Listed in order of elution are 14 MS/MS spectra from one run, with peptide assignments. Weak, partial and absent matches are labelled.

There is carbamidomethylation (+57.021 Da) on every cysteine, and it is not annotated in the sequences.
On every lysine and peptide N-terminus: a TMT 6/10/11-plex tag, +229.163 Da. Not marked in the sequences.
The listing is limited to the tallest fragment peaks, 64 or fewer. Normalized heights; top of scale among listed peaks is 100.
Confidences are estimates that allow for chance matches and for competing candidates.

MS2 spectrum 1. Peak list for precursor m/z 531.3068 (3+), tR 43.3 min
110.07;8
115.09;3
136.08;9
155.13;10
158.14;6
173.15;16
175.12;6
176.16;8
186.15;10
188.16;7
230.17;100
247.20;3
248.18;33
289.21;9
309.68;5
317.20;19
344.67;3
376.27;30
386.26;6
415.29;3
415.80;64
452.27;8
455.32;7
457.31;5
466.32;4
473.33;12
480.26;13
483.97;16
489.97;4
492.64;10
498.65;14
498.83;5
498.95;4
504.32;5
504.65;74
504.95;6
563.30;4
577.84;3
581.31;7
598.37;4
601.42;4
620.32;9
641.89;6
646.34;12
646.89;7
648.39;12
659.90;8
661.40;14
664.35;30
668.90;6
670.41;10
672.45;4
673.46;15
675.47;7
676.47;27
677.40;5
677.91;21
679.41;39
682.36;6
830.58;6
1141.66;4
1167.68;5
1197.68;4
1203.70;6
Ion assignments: 376.27: y(1)+, 830.58: y(3)+, 415.80: y(3)++, 317.20: b(1)+, 480.26: b(2)+, 581.31: b(3)+, 457.31: y(4)-H3PO4++, 563.30: b(3)-H2O+, 664.35: b(4)-H3PO4+, 289.21: a(1)+, 452.27: a(2)+, 498.65: precursor-H3PO4+++, 136.08: imm(Y), 230.17: intact tag
Proposed sequence: SYTT[Phospho]PKK
Estimated confidence: very strong
PTMs: phosphorylation on T4
Calculated monoisotopic mass: 1590.8991 Da
Neutral mass: 1590.899 Da

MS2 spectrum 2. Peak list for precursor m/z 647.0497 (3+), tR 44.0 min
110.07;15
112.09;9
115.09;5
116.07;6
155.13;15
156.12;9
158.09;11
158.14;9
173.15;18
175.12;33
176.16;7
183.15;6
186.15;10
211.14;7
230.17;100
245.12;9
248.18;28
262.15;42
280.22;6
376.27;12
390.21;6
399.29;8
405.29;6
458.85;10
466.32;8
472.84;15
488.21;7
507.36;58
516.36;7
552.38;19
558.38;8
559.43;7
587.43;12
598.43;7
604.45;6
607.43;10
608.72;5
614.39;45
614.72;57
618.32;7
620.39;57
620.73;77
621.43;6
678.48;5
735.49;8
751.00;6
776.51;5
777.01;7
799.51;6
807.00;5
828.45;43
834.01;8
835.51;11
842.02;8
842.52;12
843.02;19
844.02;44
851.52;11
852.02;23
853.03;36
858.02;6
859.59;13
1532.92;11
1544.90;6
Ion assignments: 175.12: y(1)+, 262.15: y(2)+, 618.32: y(5)+, 828.45: y(7)+, 587.43: b(1)+, 472.84: b(2)++, 158.09: y(1)-NH3+, 245.12: y(2)-NH3+, 488.21: y(4)-NH3+, 507.36: b(3)-H3PO4++, 559.43: a(1)+, 614.39: precursor-H3PO4+++, 112.09: imm(R-NH3), 230.17: intact tag, 614.72: precursor-H3PO4+++ iso1
Proposed sequence: KKS[Phospho]PIINESR
Estimated confidence: very strong
PTMs: phosphorylation on S3
Calculated monoisotopic mass: 1938.1272 Da
Neutral mass: 1938.127 Da

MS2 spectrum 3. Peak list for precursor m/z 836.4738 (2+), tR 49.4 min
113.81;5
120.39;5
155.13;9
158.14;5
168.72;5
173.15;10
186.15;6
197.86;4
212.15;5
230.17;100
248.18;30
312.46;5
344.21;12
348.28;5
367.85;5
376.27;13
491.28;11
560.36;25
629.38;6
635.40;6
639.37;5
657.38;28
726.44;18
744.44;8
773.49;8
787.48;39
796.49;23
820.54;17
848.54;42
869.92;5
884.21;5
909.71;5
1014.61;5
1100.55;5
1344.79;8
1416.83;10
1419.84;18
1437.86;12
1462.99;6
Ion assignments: 376.27: y(1)+, 560.36: y(3)+, 344.21: b(1)+, 491.28: b(2)+, 848.54: b(3)+, 629.38: y(4)-H3PO4+, 726.44: y(5)-H3PO4+, 1014.61: b(5)-H3PO4+, 820.54: a(3)+, 787.48: precursor-H3PO4++, 230.17: intact tag
Proposed sequence: NFKPS[Phospho]PSK
Estimated confidence: very strong
PTMs: phosphorylation on S5
Calculated monoisotopic mass: 1670.9365 Da
Neutral mass: 1670.933 Da

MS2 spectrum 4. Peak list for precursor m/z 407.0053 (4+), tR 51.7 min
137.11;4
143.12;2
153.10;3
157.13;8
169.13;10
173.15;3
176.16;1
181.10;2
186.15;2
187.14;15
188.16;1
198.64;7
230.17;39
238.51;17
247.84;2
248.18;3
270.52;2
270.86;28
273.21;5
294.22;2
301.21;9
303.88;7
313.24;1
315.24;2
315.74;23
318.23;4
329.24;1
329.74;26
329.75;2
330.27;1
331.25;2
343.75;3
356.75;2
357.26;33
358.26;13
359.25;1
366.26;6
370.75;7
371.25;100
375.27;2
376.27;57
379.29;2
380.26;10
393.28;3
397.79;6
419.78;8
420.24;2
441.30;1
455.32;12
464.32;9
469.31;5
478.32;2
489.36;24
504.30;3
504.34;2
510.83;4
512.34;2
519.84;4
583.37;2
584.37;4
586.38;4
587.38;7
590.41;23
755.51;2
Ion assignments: 376.27: y(1)+, 489.36: y(2)+, 590.41: y(3)+, 301.21: b(1)+, 329.74: b(2)++, 420.24: b(3)++, 358.26: y(1)-H2O+, 359.25: y(1)-NH3+, 371.25: b(3)-H3PO4++, 419.78: b(4)-H3PO4++, 469.31: b(5)-H3PO4++, 519.84: b(6)-H3PO4++, 273.21: a(1)+, 230.17: intact tag
Proposed sequence: AKT[Phospho]PVTLK
Estimated confidence: very strong
PTMs: phosphorylation on T3
Calculated monoisotopic mass: 1623.9933 Da
Neutral mass: 1623.992 Da

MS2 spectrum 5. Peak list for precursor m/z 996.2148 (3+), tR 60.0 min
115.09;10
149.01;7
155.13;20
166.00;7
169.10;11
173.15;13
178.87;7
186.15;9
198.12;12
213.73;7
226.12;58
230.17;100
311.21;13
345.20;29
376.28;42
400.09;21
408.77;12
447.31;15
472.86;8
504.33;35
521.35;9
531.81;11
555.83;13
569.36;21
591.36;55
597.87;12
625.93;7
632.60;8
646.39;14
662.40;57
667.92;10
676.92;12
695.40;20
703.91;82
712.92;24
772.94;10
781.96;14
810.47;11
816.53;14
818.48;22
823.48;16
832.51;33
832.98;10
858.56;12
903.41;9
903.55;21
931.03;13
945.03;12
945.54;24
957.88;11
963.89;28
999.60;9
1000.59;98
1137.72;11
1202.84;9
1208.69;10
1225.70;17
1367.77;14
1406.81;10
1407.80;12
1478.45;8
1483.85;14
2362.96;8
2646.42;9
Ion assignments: 376.28: y(1)+, 447.31: y(2)+, 504.33: y(3)+, 591.36: y(4)+, 662.40: y(5)+, 832.51: y(7)+, 903.55: y(8)+, 1000.59: y(9)+, 1225.70: y(11)+, 345.20: b(1)+, 858.56: b(3)+, 555.83: y(10)-H2O++, 1137.72: b(6)-H3PO4+, 569.36: b(6)-H3PO4++, 597.87: b(7)-H3PO4++, 1406.81: b(9)-H3PO4+, 703.91: b(9)-H3PO4++, 781.96: b(11)-H3PO4++, 945.03: b(14)-H3PO4++, 169.10: int. PA, 198.12: int. PQ-CO, 226.12: int. PQ, 230.17: intact tag, 945.54: b(14)-H3PO4++ iso1
Proposed sequence: DKRPLS[Phospho]GPDVGTPQPAGLASGAK
Estimated confidence: very strong
PTMs: phosphorylation on S6
Calculated monoisotopic mass: 2985.6257 Da
Neutral mass: 2985.623 Da

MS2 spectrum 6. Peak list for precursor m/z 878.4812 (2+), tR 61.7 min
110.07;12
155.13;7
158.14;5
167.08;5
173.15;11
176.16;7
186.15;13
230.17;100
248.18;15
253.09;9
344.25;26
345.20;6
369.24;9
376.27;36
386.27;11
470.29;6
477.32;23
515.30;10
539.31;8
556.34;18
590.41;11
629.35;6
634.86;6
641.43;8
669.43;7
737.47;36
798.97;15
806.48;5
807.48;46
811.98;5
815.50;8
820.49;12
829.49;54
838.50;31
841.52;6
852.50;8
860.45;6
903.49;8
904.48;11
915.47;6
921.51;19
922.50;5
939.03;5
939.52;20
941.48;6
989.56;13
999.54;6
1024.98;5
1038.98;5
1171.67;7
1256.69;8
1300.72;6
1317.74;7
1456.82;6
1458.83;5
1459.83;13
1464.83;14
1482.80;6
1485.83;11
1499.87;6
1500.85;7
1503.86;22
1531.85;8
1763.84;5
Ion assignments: 376.27: y(1)+, 477.32: y(2)+, 590.41: y(3)+, 737.47: y(4)+, 852.50: y(5)+, 989.56: y(6)+, 386.27: b(1)+, 1171.67: y(8)-H3PO4+, 470.29: b(2)-NH3+, 556.34: b(3)-H3PO4+, 669.43: b(4)-H3PO4+, 806.48: b(5)-H3PO4+, 921.51: b(6)-H3PO4+, 829.49: precursor-H3PO4++, 110.07: imm(H), 230.17: intact tag
Proposed sequence: RTS[Phospho]IHDFLTK
Estimated confidence: strong
PTMs: phosphorylation on S3
Calculated monoisotopic mass: 1754.9486 Da
Neutral mass: 1754.948 Da

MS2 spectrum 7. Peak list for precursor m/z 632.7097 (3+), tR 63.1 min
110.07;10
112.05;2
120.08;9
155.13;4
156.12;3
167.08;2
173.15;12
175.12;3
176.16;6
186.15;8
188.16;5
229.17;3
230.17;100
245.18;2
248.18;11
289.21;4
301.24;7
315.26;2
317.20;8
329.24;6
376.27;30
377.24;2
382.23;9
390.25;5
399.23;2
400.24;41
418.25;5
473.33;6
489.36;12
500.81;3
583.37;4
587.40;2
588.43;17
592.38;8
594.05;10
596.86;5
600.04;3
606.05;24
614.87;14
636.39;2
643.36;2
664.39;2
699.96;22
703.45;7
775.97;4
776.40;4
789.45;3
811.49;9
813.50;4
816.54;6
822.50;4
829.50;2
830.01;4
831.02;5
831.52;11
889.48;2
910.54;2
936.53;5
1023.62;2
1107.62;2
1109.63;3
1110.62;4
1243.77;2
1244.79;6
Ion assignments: 376.27: y(1)+, 489.36: y(2)+, 245.18: y(2)++, 588.43: y(3)+, 703.45: y(4)+, 816.54: y(5)+, 587.40: y(6)++, 699.96: y(8)++, 317.20: b(1)+, 400.24: b(2)-H3PO4+, 289.21: a(1)+, 600.04: precursor-H3PO4+++, 811.49: int. PQKLD, 230.17: intact tag
Proposed sequence: ST[Phospho]PQKLDVIK
Estimated confidence: very strong
PTMs: phosphorylation on T2
Calculated monoisotopic mass: 1895.1102 Da
Neutral mass: 1895.107 Da

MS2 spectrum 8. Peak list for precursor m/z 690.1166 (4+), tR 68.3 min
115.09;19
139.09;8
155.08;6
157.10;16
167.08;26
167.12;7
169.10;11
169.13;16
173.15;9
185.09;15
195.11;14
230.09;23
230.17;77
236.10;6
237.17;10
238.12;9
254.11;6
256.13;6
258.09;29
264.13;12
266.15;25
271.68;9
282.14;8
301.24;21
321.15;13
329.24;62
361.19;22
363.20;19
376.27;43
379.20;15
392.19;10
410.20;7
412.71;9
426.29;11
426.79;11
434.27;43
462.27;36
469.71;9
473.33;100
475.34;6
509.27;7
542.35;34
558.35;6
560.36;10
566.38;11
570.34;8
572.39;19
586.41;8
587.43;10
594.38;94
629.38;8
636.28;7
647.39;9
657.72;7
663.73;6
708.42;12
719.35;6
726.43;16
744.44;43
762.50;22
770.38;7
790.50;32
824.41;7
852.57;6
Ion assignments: 376.27: y(1)+, 473.33: y(2)+, 237.17: y(2)++, 560.36: y(3)+, 647.39: y(4)+, 744.44: y(5)+, 329.24: b(1)+, 426.29: b(2)+, 594.38: b(4)+, 790.50: b(6)+, 542.35: y(3)-H2O+, 271.68: y(3)-H2O++, 629.38: y(4)-H2O+, 726.43: y(5)-H2O+, 301.24: a(1)+, 566.38: a(4)+, 762.50: a(6)+, 155.08: int. PG, 157.10: int. PS-CO, 167.08: int. PS-H2O, 167.12: int. PP-CO, 169.10: int. PA, 185.09: int. PS, 195.11: int. PP, 230.09: int. PC-CO, 238.12: int. PSA-H2O, 256.13: int. PSA, 258.09: int. PC, 266.15: int. PPA, 363.20: int. PPAP, 410.20: int. PGPSA, 462.27: int. PPAPV, 509.27: int. PGPSAV, 230.17: intact tag
Proposed sequence: VPPAPVPCPPPS[Phospho]PGPSAVPSSPK
Estimated confidence: weak
Could also be: VPPAPVPCPPPSPGPS[Phospho]AVPSSPK (very weak); VPPAPVPCPPPSPGPSAVPSS[Phospho]PK (very weak)
The peaks do not settle the modification site.
Neutral mass: 2756.437 Da

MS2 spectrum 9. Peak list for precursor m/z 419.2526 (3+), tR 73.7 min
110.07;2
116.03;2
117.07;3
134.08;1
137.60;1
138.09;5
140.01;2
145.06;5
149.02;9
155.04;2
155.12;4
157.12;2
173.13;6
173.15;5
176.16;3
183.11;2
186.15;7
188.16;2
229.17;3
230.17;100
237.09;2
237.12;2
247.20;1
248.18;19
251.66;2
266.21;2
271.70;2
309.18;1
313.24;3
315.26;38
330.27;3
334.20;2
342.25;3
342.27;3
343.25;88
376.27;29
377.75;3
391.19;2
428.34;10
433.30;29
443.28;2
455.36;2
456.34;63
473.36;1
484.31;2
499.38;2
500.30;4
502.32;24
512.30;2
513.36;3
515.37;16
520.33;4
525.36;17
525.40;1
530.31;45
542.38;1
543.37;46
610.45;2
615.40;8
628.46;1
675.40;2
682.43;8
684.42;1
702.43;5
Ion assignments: 376.27: y(1)+, 433.30: y(2)+, 343.25: b(1)+, 456.34: b(2)+, 543.37: b(3)+, 502.32: y(3)-H3PO4+, 251.66: y(3)-H3PO4++, 615.40: y(4)-H3PO4+, 702.43: y(5)-H3PO4+, 525.36: b(3)-H2O+, 315.26: a(1)+, 428.34: a(2)+, 515.37: a(3)+, 230.17: intact tag
Proposed sequence: LLSIS[Phospho]GK
Estimated confidence: moderate
Could also be: LLSLS[Phospho]GK (very weak)
Leucine and isoleucine cannot be told apart here.
Neutral mass: 1254.736 Da

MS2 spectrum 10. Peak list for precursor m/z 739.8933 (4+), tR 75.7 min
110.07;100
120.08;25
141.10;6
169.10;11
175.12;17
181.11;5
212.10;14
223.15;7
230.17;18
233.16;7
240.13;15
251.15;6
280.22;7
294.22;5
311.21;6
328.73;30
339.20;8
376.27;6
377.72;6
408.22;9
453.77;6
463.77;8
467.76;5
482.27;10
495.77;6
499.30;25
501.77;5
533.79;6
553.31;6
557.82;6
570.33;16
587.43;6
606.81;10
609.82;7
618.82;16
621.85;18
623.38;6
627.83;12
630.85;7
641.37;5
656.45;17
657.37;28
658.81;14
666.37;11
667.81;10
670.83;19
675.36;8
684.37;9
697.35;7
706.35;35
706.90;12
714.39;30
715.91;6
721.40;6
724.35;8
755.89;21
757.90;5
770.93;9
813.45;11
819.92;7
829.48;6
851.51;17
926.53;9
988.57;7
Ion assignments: 175.12: y(1)+, 570.33: y(6)+, 641.37: y(7)+, 851.51: y(9)+, 988.57: y(10)+, 587.43: b(1)+, 294.22: b(1)++, 377.72: b(2)++, 606.81: b(6)++, 670.83: b(7)++, 706.35: b(8)++, 755.89: b(9)++, 819.92: b(10)++, 553.31: y(6)-NH3+, 721.40: y(8)-NH3+, 656.45: b(2)-H3PO4+, 328.73: b(2)-H3PO4++, 467.76: b(4)-H2O++, 557.82: b(6)-H3PO4++, 621.85: b(7)-H3PO4++, 657.37: b(8)-H3PO4++, 697.35: b(8)-H2O++, 706.90: b(9)-H3PO4++, 770.93: b(10)-H3PO4++, 141.10: int. PA-CO, 169.10: int. PA, 223.15: int. HL-CO, 240.13: int. APA, 251.15: int. HL, 339.20: int. PAAV, 408.22: int. PAPAA, 110.07: imm(H), 230.17: intact tag
Proposed sequence: KS[Phospho]PTMEQAVQTASAHLPAPAAVGR
Estimated confidence: very strong
PTMs: phosphorylation on S2
Calculated monoisotopic mass: 2955.5407 Da
Neutral mass: 2955.544 Da

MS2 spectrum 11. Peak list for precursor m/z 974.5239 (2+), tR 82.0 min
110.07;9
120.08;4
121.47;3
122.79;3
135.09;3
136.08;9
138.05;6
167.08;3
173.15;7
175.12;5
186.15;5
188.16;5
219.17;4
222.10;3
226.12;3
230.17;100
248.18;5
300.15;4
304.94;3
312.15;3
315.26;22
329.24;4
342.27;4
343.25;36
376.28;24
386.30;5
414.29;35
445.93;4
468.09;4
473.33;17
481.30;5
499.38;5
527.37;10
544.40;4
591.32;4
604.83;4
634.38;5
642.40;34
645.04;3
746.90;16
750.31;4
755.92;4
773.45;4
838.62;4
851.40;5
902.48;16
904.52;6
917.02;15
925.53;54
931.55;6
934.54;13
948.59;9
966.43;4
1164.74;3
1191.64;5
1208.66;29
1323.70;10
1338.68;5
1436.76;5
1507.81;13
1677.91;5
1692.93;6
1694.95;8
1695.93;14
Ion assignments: 376.28: y(1)+, 343.25: b(1)+, 414.29: b(2)+, 527.37: b(3)+, 642.40: b(4)+, 773.45: b(5)+, 902.48: b(6)+, 948.59: y(6)-H3PO4+, 1208.66: y(8)-H3PO4+, 604.83: y(8)-H3PO4++, 1323.70: y(9)-H3PO4+, 1436.76: y(10)-H3PO4+, 1507.81: y(11)-H3PO4+, 315.26: a(1)+, 386.30: a(2)+, 499.38: a(3)+, 925.53: precursor-H3PO4++, 300.15: int. ALD, 136.08: imm(Y), 230.17: intact tag
Proposed sequence: LALDMEIS[Phospho]AYRK
Estimated confidence: very strong
PTMs: phosphorylation on S8
Calculated monoisotopic mass: 1947.0306 Da
Neutral mass: 1947.033 Da

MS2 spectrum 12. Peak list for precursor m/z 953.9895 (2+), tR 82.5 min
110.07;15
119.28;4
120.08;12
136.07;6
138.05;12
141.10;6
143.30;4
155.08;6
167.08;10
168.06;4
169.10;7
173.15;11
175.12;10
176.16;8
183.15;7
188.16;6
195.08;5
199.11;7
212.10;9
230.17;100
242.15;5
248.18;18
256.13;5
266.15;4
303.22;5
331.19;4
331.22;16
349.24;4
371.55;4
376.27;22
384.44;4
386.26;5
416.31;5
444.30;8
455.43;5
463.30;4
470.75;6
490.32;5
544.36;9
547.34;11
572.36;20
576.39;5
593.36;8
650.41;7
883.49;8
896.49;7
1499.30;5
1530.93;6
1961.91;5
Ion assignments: 376.27: y(1)+, 490.32: y(2)+, 547.34: y(3)+, 331.22: b(1)+, 444.30: b(2)+, 572.36: b(3)+, 303.22: a(1)+, 416.31: a(2)+, 544.36: a(3)+, 120.08: imm(F), 230.17: intact tag
Proposed sequence: TLQLET[Phospho]SFMGNK
Estimated confidence: weak
Could also be: TLQLETS[Phospho]FMGNK (weak)
The peaks do not settle the modification site.
Neutral mass: 1905.964 Da

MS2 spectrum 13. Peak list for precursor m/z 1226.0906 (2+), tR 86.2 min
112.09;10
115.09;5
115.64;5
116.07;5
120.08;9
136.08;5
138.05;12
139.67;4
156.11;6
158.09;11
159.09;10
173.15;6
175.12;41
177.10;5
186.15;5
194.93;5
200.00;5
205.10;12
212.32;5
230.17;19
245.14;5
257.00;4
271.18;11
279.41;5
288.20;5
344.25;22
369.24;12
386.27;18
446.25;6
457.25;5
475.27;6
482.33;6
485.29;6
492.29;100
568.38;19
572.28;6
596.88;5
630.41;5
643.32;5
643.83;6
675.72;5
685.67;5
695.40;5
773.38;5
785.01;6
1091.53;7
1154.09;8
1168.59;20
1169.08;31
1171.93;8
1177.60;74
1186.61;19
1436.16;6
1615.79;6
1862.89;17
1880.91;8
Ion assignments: 175.12: y(1)+, 288.20: y(2)+, 492.29: y(4)+, 386.27: b(1)+, 158.09: y(1)-NH3+, 271.18: y(2)-NH3+, 475.27: y(4)-NH3+, 482.33: b(2)-NH3+, 568.38: b(3)-H3PO4+, 112.09: imm(R-NH3), 120.08: imm(F), 159.09: imm(W), 230.17: intact tag
Proposed sequence: RLS[Phospho]GSSLCSGSWVSADGFLR
Estimated confidence: weak
Could also be: RLSGSS[Phospho]LCSGSWVSADGFLR (very weak); RLSGS[Phospho]SLCSGSWVSADGFLR (very weak); RLSGSSLCS[Phospho]GSWVSADGFLR (very weak)
The peaks do not settle the modification site.
Neutral mass: 2450.167 Da

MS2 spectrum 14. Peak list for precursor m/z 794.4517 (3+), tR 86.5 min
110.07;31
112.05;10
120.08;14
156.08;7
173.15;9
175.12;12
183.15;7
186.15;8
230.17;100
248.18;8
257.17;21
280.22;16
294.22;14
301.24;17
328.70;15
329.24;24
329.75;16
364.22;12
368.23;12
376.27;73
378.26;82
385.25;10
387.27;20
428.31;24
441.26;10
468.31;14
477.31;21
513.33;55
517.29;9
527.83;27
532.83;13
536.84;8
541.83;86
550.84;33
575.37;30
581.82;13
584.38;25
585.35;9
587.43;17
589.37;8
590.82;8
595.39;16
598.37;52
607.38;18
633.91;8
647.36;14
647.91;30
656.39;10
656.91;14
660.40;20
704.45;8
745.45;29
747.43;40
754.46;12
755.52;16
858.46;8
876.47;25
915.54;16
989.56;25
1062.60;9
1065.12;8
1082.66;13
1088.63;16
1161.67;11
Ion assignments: 376.27: y(1)+, 513.33: y(2)+, 257.17: y(2)++, 660.40: y(3)+, 747.43: y(4)+, 876.47: y(5)+, 989.56: y(6)+, 1088.63: y(7)+, 587.43: b(1)+, 294.22: b(1)++, 590.82: b(6)++, 647.36: b(7)++, 858.46: y(5)-H2O+, 755.52: b(3)-H3PO4+, 378.26: b(3)-H3PO4++, 477.31: b(5)-H3PO4++, 517.29: b(5)-H2O++, 1082.66: b(6)-H3PO4+, 541.83: b(6)-H3PO4++, 581.82: b(6)-H2O++, 598.37: b(7)-H3PO4++, 647.91: b(8)-H3PO4++, 704.45: b(9)-H3PO4++, 110.07: imm(H), 120.08: imm(F), 230.17: intact tag
Proposed sequence: KVS[Phospho]PTEIVLESFHK
Estimated confidence: strong
Could also be: KVSPT[Phospho]EIVLESFHK (very weak)
The peaks do not settle the modification site.
PTMs: phosphorylation on S3
Calculated monoisotopic mass: 2380.3376 Da
Neutral mass: 2380.333 Da

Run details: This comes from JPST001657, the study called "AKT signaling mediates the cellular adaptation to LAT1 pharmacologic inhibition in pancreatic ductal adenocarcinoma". This sample is of Homo sapiens origin. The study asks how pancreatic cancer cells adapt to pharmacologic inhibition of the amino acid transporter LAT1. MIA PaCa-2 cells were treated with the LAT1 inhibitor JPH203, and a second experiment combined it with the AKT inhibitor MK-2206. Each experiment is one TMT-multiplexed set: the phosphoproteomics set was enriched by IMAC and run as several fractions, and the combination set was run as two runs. Cell lysates digested, labelled with tandem mass tags, phosphopeptides enriched by immobilized metal affinity chromatography (stepwise elution fractions); LC-MS/MS on a Q Exactive with MS2-based TMT quantitation. Proteins were digested with trypsin. Instrument for these spectra: Q Exactive.